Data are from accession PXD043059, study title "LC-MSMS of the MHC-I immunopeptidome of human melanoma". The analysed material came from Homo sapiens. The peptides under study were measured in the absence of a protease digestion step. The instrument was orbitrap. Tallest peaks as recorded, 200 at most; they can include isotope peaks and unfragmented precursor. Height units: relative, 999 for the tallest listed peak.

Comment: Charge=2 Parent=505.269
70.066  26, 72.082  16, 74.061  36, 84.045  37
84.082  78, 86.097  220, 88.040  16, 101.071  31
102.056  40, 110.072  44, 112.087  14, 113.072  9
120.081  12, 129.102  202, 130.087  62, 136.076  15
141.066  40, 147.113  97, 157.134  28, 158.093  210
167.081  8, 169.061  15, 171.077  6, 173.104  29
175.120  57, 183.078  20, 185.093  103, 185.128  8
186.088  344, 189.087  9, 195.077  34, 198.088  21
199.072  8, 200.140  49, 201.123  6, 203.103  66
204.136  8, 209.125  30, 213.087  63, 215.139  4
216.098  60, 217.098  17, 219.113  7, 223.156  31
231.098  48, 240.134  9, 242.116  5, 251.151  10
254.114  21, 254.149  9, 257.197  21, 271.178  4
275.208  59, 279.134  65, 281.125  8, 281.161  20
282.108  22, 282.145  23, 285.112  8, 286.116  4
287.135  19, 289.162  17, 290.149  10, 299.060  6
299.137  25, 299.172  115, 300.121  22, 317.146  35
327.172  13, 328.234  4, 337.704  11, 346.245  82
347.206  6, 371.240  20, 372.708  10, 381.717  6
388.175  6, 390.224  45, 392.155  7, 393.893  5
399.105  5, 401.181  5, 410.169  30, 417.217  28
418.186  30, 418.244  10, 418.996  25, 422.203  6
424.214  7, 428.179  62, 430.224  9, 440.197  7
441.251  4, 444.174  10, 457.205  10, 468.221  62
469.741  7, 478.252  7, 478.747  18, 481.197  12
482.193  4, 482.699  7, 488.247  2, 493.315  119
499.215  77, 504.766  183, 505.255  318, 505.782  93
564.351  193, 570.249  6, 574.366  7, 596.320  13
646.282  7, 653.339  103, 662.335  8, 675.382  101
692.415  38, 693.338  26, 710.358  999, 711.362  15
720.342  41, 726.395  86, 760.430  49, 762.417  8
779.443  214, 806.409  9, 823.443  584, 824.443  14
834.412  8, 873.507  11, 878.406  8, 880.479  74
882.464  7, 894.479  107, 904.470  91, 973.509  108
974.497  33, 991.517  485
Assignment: ETSQAFAKK (99%)
Modifications: none
Molecular formula: C44H72N12O15
Theoretical neutral mass: 1008.5240 Da
Intensity explained: 25%
Backbone bonds with an ion: 7 of 8
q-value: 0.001
Protein: Acyl-CoA:lysophosphatidylglycerol acyltransferase 1 (LPGAT1, Q92604)
Protein positions: 193-201
Precursor neutral mass: 1008.523 Da
Order not shown by the fragments: E1-T2
Fragment matches: immonium T at 74.06, immonium E-H2O at 84.05, immonium K-NH3 at 84.08, immonium Q at 101.07, a1 at 102.06, immonium F at 120.08, y1-H2O at 129.10, y1-NH3 at 130.09, y1 at 147.11, a2 at 203.10, b2-H2O at 213.09, b2 at 231.10, y2-H2O at 257.20, y2 at 275.21, internal SQA at 287.14, internal AFA at 290.15, internal TSQ-H2O at 299.14, b3-H2O at 300.12, internal TSQ at 317.15, y3-H2O at 328.23, y3 at 346.25, internal FAK at 347.21, y7^2 at 390.22, internal AFAK at 418.24, b4-H2O at 428.18, y4 at 493.32, b5-H2O at 499.22, y5 at 564.35, b6-H2O at 646.28, y6-NH3 at 675.38, y6 at 692.42, y7-NH3 at 762.42, y7 at 779.44